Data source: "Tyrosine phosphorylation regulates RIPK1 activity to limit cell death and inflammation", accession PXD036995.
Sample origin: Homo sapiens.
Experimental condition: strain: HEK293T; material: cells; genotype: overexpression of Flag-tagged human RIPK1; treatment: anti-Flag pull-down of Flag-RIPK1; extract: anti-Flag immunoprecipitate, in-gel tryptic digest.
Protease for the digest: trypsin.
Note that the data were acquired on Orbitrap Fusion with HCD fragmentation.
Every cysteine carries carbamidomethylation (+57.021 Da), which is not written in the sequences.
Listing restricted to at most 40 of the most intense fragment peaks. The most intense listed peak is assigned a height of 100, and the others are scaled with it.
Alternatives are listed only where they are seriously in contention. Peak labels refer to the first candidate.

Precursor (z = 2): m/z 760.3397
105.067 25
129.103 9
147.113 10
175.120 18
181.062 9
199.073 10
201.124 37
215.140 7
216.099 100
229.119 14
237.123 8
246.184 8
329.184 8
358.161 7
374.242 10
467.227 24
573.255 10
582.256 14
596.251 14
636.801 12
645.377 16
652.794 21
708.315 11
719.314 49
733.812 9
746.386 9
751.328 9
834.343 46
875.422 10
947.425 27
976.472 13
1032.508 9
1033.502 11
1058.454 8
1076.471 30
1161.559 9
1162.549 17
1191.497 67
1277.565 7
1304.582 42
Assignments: y(1) = 175.120; b(2)-NH3 = 199.073; int. ID-CO = 201.124; b(2) = 216.099; int. ID = 229.119; b(3) = 329.184; int. IDE = 358.161; y(3) = 467.227; b(5) = 573.255; y(4) = 582.256; y(9)(2+) = 596.251; y(10)(2+) = 652.794; y(11)-NH3(2+) = 708.315; y(5) = 719.314; precursor-H2O(2+) = 751.328; y(6) = 834.343; y(7) = 947.425; y(8)-H2O = 1058.454; y(8) = 1076.471; y(9) = 1191.497; y(10) = 1304.582
Best candidate: SQIDEIDHDYER, probability 0.99
Modifications: none
Calculated mass: 1518.6587 Da
Precursor error: +4.1 ppm
Bonds covered: 9 of 11
Taxon: Homo sapiens
Precursor neutral mass: 1518.665 Da